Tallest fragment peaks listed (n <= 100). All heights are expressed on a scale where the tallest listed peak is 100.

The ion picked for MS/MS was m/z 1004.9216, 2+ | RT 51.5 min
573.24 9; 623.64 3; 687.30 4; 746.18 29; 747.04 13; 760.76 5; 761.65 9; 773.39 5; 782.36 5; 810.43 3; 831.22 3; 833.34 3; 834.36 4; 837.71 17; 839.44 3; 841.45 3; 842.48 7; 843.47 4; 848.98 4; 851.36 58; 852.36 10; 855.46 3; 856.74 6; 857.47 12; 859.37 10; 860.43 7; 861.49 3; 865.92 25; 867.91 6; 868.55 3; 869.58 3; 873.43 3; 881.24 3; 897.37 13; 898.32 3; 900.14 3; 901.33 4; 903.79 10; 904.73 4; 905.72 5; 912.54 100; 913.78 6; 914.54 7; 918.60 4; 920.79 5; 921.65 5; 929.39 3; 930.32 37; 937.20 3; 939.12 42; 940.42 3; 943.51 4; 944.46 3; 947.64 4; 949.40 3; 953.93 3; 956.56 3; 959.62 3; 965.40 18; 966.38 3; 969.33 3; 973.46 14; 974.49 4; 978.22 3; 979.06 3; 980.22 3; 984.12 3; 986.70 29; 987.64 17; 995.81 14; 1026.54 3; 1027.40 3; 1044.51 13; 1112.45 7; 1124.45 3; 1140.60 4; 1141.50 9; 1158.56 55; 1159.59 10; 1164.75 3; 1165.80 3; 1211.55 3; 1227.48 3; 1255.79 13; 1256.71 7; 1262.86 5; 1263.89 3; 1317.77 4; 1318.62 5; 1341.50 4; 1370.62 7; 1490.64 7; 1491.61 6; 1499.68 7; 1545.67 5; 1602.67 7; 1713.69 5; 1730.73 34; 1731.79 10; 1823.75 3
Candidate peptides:
* GQPKQENDFNPDECQPY (0.99)
PTMs: none
Calculated monoisotopic mass: 2007.8269 Da
Precursor mass error: +0.9 ppm
Source protein: Sialidase-1 (NEU1, Q99519)
Species: Homo sapiens
Measured neutral mass: 2007.829 Da
Residues the ladder does not order: G1-Q2, P3-E6, P16-Y17
Annotated peaks:
y7	851.36
y8 +N	965.40
y9 +F	1112.45
y10 +D	1227.48
y11 +N	1341.50
y15	1823.75
y15 2+	912.54
b7	782.36
b8 +D	897.37
b9 +F	1044.51
b10 +N	1158.56
b11 +P	1255.79
b12 +D	1370.62
b13 +E	1499.68
b14 +C	1602.67
b15 +Q	1730.73
b15 2+	865.92
y7-H2O	833.34
y7-NH3	834.36
b9-H2O	1026.54
b9-NH3	1027.40
b10-H2O	1140.60
b10-NH3	1141.50
b15-NH3	1713.69
parent-H2O 2+	995.81
y7 isotope	852.36
b8 isotope	898.32
y8 isotope	966.38
b10 isotope	1159.59
b11 isotope	1256.71
b15 isotope	1731.79

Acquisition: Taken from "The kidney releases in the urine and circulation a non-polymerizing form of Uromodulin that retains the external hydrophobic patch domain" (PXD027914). The biological source of the sample is Homo sapiens. Sample conditions: method: Orbitrap Fusion Lumos, chymotrypsin digest, CID. Digestion protease: chymotrypsin. Spectra were acquired by CID fragmentation. Fragments were measured at unit resolution, so match them within 0.5 m/z.